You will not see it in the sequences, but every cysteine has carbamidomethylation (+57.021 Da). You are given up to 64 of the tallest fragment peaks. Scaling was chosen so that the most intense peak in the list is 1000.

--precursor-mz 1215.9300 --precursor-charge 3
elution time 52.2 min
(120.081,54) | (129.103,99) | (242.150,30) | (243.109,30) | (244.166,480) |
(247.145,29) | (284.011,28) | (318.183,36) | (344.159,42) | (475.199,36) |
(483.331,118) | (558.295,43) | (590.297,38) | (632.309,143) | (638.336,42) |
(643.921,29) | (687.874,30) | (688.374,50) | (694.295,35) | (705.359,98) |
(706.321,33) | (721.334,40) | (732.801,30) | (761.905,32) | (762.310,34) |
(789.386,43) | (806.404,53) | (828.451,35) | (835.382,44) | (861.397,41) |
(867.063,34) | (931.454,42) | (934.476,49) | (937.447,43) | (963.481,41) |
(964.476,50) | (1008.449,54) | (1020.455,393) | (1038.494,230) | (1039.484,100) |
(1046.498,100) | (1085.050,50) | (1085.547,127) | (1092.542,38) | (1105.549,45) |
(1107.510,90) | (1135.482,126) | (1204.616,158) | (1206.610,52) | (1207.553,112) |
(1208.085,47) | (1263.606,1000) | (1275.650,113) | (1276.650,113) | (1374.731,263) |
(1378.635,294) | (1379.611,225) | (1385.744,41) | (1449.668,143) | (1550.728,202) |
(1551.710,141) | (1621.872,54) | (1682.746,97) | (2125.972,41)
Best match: LQKISEEYNVAVFVTNQMTADPGATMTFQADPK with an M+1 precursor
Chance of being right: 85%
Could also be: n/a
Modified residues: none
Formula: C160H250N40O53S2
Theoretical neutral mass: 3643.7538 Da
Intensity explained: 62%
Cleavages seen: 17 of 32
Protein: Meiotic recombination protein DMC1/LIM15 homolog (DMC1, Q14565)
Protein positions: 253-285
Protein's organism: Homo sapiens
Precursor neutral mass: 3644.768 Da (M+1 peak)
Marked peaks:
y2: 244.166
y5: 558.295
y6: 705.359
y7: 806.404
y8: 937.447
y9: 1038.494
y12: 1263.606
y12++: 632.309
y13: 1378.635
y14: 1449.668
y15: 1550.728
b2: 242.150
b4: 483.331
b7: 828.451
b9: 1105.549
b10: 1204.616
b11: 1275.650
b11++: 638.336
b12: 1374.731
b12++: 687.874
y1-H2O: 129.103
y7-NH3: 789.386
int(NQ): 243.109
int(VF): 247.145
int(AVF): 318.183
int(TNQ): 344.159
int(TNQM): 475.199
immonium F: 120.081
b12++ M+1: 688.374
b11 M+1: 1276.650

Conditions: Species sampled: Homo sapiens. The digestion used trypsin. Fragmentation | HCD.